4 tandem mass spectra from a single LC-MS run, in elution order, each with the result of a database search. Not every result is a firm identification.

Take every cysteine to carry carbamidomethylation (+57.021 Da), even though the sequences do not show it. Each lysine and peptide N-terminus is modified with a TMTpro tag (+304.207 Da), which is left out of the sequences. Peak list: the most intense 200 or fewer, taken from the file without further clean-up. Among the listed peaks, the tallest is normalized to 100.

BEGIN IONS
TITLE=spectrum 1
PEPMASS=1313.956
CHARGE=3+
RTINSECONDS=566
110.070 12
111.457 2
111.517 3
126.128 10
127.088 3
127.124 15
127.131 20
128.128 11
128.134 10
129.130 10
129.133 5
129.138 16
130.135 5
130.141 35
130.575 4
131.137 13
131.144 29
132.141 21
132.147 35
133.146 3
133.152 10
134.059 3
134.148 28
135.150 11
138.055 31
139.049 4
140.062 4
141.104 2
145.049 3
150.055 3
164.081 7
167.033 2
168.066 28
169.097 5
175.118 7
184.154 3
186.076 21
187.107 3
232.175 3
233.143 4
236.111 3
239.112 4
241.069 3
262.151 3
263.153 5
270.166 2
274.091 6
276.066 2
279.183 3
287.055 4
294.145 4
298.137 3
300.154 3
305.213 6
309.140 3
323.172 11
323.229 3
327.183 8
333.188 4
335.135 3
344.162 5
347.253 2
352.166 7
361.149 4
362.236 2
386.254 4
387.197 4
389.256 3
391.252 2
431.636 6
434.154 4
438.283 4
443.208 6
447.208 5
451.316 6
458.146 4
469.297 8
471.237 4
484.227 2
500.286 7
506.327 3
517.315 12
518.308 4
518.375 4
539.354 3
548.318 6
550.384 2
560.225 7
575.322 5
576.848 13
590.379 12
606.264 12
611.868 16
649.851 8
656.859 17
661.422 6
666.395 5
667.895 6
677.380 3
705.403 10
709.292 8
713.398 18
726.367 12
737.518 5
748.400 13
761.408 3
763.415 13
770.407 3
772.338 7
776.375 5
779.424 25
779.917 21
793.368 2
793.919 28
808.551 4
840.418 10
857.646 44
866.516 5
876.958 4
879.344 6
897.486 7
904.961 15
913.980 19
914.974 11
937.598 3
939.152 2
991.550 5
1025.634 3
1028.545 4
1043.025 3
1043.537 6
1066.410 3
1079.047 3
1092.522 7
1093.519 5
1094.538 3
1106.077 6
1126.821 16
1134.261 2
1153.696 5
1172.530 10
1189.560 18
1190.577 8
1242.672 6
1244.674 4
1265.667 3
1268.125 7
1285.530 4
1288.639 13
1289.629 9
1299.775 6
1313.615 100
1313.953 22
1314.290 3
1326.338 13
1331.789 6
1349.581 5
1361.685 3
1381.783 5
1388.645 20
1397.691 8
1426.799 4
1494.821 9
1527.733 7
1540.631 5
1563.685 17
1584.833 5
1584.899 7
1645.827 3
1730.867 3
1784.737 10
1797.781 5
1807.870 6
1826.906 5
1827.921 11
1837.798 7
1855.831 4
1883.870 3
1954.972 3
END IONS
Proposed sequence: KAESQCLCPSGWAGAYCDVPNVSCDIAASR via the M+2 peak (confidence 99%)
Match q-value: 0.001; Protein: Neurogenic locus notch homolog protein 2 (NOTCH2, Q04721)
What each peak is: 126.13 -> tag reporter; 127.12 -> tag reporter; 127.13 -> tag reporter; 128.13 -> tag reporter; 128.13 -> tag reporter; 129.13 -> tag reporter; 129.13 -> tag reporter; 129.14 -> tag reporter; 130.14 -> tag reporter; 130.14 -> tag reporter; 131.14 -> tag reporter; 131.14 -> tag reporter; 132.14 -> tag reporter; 132.15 -> tag reporter; 133.15 -> tag reporter; 133.15 -> tag reporter; 134.15 -> tag reporter; 135.15 -> tag reporter; 175.12 -> y1; 262.15 -> y2; 300.15 -> internal DIA; 305.21 -> cleaved tag; 333.19 -> y3; 387.20 -> y4-NH3; 434.15 -> internal CLC; 469.30 -> b3^2; 500.29 -> y5-NH3; 517.32 -> y5; 576.85 -> b5^2; 656.86 -> b6^2; 713.40 -> b7^2; 737.52 -> b1; 808.55 -> b2; 876.96 -> b10-NH3^2; 904.96 -> b11-H2O^2; 913.98 -> b11^2; 937.60 -> b3; 1092.52 -> y10; 1093.52 -> y10 13C; 1172.53 -> y11-NH3; 1189.56 -> y11; 1268.13 -> b17^2; 1288.64 -> y12; 1563.69 -> y14; 1797.78 -> y16; 1826.91 -> b11; 1827.92 -> b11 13C; 1837.80 -> y17-NH3

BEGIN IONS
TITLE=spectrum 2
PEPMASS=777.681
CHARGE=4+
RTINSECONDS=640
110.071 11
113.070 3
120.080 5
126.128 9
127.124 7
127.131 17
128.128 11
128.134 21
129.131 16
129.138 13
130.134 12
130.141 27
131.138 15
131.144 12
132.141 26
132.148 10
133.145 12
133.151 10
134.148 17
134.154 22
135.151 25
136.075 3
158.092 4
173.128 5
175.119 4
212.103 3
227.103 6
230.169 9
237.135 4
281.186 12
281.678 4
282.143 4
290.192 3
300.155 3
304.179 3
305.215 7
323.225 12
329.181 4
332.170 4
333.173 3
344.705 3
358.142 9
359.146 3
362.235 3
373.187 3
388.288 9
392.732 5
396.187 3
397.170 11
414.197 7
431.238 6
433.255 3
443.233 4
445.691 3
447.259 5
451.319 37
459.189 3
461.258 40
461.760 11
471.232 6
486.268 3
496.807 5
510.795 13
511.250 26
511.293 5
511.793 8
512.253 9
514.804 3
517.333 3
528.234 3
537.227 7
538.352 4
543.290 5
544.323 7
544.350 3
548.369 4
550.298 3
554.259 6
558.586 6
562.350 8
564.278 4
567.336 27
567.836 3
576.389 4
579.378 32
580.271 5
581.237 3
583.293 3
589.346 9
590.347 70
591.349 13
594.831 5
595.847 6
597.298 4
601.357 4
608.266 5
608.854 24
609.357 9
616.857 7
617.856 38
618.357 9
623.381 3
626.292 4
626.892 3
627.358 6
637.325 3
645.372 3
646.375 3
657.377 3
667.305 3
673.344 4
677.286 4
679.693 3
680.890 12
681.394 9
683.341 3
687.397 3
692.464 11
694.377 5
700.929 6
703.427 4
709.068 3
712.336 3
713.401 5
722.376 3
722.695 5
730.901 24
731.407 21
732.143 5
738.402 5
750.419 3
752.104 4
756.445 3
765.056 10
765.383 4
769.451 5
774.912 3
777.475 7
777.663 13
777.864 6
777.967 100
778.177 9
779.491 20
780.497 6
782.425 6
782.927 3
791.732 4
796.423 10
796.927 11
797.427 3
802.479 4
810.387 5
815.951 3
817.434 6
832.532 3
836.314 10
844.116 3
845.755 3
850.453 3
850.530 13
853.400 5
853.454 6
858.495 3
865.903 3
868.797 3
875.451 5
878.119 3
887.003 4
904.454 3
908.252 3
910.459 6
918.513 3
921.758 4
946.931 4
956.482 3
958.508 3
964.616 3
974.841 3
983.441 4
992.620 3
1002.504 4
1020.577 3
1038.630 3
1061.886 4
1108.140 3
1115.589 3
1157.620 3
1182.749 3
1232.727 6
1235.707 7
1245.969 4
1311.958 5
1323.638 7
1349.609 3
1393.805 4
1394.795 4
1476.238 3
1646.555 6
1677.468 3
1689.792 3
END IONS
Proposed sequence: GIDPPHVLTPEMIPPSDRASLQK via the M+1 peak (confidence 90%)
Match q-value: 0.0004; Protein: Epidermal growth factor receptor substrate 15 (EPS15, P42566)
What each peak is: 110.07 -> H immonium; 126.13 -> tag reporter; 127.12 -> tag reporter; 127.13 -> tag reporter; 128.13 -> tag reporter; 128.13 -> tag reporter; 129.13 -> tag reporter; 129.14 -> tag reporter; 130.13 -> tag reporter; 130.14 -> tag reporter; 131.14 -> tag reporter; 131.14 -> tag reporter; 132.14 -> tag reporter; 132.15 -> tag reporter; 133.15 -> tag reporter; 133.15 -> tag reporter; 134.15 -> tag reporter; 134.15 -> tag reporter; 135.15 -> tag reporter; 227.10 -> internal PE; 237.14 -> internal HV; 281.68 -> y2-NH3^2; 282.14 -> internal PPS; 290.19 -> y2^2; 305.22 -> cleaved tag; 329.18 -> internal SLQ; 332.17 -> internal PPH; 358.14 -> internal PEM; 359.15 -> internal PEM 13C; 362.24 -> b1; 397.17 -> internal PPSD; 431.24 -> internal PPHV; 451.32 -> y1; 459.19 -> internal TPEM; 461.26 -> b6^2; 461.76 -> b6^2 13C; 510.80 -> b7^2; 511.29 -> b7^2 13C; 544.32 -> internal PPHVL; 562.35 -> a3; 567.34 -> b8^2; 567.84 -> b8^2 13C; 579.38 -> y2; 590.35 -> b3; 591.35 -> b3 13C; 595.85 -> y8-H2O^2; 608.85 -> b9-H2O^2; 609.36 -> b9-H2O^2 13C; 617.86 -> b9^2; 618.36 -> b9^2 13C; 645.37 -> internal PPHVLT; 646.38 -> internal PPHVLT 13C; 657.38 -> b10-H2O^2; 687.40 -> b4; 692.46 -> y3; 730.90 -> b11^2; 731.41 -> b11^2 13C; 779.49 -> y4; 780.50 -> y4 13C; 796.42 -> b12^2; 796.93 -> b12^2 13C; 797.43 -> b12^2 13C2; 832.53 -> y5-H2O; 850.53 -> y5; 1020.58 -> b7

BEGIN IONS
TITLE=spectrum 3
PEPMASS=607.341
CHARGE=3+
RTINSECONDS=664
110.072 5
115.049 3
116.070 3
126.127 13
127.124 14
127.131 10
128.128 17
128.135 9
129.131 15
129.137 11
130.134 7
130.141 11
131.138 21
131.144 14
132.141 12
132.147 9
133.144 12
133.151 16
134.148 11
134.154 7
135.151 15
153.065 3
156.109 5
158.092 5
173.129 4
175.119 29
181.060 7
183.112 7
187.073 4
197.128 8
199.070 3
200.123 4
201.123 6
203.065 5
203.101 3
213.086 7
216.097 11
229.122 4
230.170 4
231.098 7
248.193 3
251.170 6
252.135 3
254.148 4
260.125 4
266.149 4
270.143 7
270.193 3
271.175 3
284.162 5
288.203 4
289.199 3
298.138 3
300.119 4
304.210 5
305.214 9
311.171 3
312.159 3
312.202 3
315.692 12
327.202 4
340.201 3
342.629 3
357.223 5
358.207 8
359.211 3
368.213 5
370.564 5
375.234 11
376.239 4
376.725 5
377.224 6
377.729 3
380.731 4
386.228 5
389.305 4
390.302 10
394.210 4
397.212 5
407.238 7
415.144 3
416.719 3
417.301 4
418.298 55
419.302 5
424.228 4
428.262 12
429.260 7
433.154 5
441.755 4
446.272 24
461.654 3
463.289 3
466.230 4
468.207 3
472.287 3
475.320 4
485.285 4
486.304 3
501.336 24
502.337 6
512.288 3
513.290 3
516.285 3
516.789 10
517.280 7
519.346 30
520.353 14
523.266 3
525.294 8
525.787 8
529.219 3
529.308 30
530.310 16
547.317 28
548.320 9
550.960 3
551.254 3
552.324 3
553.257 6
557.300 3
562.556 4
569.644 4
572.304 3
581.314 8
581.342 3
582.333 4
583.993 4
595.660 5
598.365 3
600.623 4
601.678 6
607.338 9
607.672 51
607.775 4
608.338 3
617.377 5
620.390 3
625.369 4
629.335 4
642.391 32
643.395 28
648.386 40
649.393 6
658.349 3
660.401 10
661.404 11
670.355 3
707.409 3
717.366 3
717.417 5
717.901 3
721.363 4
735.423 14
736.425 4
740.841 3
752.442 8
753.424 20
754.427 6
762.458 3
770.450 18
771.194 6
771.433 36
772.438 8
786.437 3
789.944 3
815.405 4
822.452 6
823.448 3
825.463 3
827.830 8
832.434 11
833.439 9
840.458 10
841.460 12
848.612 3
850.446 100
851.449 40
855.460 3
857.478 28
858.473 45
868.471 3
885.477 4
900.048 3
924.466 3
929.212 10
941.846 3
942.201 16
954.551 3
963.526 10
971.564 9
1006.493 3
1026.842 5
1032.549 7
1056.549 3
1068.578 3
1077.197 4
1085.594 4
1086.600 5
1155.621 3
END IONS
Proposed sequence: unidentified

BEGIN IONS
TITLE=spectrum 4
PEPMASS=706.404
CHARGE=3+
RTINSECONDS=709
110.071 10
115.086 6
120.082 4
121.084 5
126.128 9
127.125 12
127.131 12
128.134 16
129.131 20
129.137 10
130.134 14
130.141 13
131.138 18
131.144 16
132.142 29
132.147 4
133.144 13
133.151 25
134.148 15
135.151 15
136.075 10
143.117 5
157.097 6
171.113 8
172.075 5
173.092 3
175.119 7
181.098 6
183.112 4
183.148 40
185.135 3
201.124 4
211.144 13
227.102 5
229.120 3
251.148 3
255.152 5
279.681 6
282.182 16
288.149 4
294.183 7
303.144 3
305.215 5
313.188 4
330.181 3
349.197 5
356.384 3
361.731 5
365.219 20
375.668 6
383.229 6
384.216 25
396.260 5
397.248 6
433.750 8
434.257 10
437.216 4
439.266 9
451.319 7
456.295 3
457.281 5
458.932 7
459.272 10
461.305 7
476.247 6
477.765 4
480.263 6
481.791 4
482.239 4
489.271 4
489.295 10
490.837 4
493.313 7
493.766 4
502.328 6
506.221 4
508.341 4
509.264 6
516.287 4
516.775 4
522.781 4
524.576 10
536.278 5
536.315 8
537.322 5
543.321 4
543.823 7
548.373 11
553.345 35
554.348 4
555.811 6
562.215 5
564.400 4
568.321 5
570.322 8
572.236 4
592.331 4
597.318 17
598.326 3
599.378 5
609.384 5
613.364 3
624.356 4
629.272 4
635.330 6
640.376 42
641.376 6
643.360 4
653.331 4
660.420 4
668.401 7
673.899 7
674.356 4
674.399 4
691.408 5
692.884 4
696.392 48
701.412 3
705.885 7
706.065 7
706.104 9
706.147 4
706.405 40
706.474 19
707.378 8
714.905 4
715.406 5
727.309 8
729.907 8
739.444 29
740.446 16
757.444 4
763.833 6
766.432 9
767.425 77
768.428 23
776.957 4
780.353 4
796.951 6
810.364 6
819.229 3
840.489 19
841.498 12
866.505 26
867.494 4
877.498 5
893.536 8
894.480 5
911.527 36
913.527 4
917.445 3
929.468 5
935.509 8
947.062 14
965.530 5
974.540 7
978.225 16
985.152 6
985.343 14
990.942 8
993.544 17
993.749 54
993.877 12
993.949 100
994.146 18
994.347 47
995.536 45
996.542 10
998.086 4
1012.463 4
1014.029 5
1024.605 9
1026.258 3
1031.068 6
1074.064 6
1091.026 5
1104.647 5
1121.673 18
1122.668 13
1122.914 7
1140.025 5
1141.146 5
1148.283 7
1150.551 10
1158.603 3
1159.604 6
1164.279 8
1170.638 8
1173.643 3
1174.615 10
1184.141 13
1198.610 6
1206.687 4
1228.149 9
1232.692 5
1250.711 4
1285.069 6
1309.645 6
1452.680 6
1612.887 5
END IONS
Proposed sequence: EYVAVEPLATVSPPLAR via the M+1 peak (confidence 99%)
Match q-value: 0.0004; Protein: Phospholipase D2 (PLD2, O14939)
What each peak is: 126.13 -> tag reporter; 127.13 -> tag reporter; 127.13 -> tag reporter; 128.13 -> tag reporter; 129.13 -> tag reporter; 129.14 -> tag reporter; 130.13 -> tag reporter; 130.14 -> tag reporter; 131.14 -> tag reporter; 131.14 -> tag reporter; 132.14 -> tag reporter; 132.15 -> tag reporter; 133.14 -> tag reporter; 133.15 -> tag reporter; 134.15 -> tag reporter; 135.15 -> tag reporter; 136.08 -> Y immonium; 175.12 -> y1; 282.18 -> internal PLA; 305.22 -> cleaved tag; 383.23 -> internal PLAT; 434.26 -> b1; 439.27 -> y4-NH3; 456.30 -> y4; 536.32 -> y5-NH3; 537.32 -> y5-NH3 13C; 553.35 -> y5; 554.35 -> y5 13C; 597.32 -> b2; 598.33 -> b2 13C; 640.38 -> y6; 641.38 -> y6 13C; 668.40 -> a3; 696.39 -> b3; 706.07 -> p^3; 706.41 -> p^3 13C; 739.44 -> y7; 740.45 -> y7 13C; 767.43 -> b4; 768.43 -> b4 13C; 840.49 -> y8; 841.50 -> y8 13C; 866.51 -> b5; 911.53 -> y9; 995.54 -> b6; 996.54 -> b6 13C; 1024.61 -> y10; 1104.65 -> y11-NH3; 1121.67 -> y11; 1122.67 -> y11 13C; 1232.69 -> y12-H2O; 1250.71 -> y12

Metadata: Taxonomy: Homo sapiens. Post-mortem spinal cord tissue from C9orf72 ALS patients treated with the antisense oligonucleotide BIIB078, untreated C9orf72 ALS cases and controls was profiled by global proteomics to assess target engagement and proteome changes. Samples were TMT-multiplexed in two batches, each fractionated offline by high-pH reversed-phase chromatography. Conditions of this sample: run type: fraction series; material: spinal cord tissue; extract: high-pH reversed-phase peptide fraction; fraction: 86. Peptides were produced with trypsin as the protease. Spectra were recorded on Orbitrap Astral using HCD fragmentation.